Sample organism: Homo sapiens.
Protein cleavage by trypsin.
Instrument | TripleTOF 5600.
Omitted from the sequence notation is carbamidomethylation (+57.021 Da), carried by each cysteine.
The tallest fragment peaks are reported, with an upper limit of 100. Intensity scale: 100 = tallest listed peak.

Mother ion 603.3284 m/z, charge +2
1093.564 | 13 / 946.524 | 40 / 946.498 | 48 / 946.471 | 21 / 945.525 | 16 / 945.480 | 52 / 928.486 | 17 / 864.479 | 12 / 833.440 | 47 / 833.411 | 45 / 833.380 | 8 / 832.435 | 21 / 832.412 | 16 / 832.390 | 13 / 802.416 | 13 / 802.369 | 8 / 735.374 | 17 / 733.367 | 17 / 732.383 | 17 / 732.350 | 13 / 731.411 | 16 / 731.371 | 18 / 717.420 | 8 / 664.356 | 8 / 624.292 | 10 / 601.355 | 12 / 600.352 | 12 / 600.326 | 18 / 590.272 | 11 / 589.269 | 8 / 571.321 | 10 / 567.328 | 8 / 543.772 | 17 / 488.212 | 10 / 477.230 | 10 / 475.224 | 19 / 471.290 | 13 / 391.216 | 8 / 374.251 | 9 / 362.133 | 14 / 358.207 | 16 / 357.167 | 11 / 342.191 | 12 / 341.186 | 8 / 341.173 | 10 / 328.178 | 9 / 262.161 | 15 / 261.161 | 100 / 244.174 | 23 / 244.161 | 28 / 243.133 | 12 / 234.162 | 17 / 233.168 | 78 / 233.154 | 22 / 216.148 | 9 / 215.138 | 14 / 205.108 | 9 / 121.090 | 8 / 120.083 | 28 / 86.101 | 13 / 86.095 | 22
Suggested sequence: LFLTMEINPK, probability 0.99
Mods: none; Monoisotopic mass: 1204.6526 Da; Precursor mass error: -8.6 ppm; Share of listed intensity explained: 40%; Bond coverage: 7 of 9; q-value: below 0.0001; Source protein: Cytoplasmic dynein 1 heavy chain 1 (DYNC1H1, Q14204); Position in protein: 4124-4133; Species: Homo sapiens; Observed mass: 1204.642 Da; Residues whose order the peaks leave open: L1-F2, P9-K10
Labelled peaks: y2 +PK at 244.161; y3 +N at 358.207; y4 +I at 471.290; y5 +E at 600.326; y6 +M at 731.371; y7 +T at 832.412; y8 +L at 945.525; b2 +LF at 261.161; b3 +L at 374.251; b6 +TME at 735.374; y3-NH3 at 341.186; y8-NH3 at 928.486; b8-NH3 at 945.480; a2 at 233.168; internal MEIN at 488.212; imm(L/I) at 86.095; imm(F) at 120.083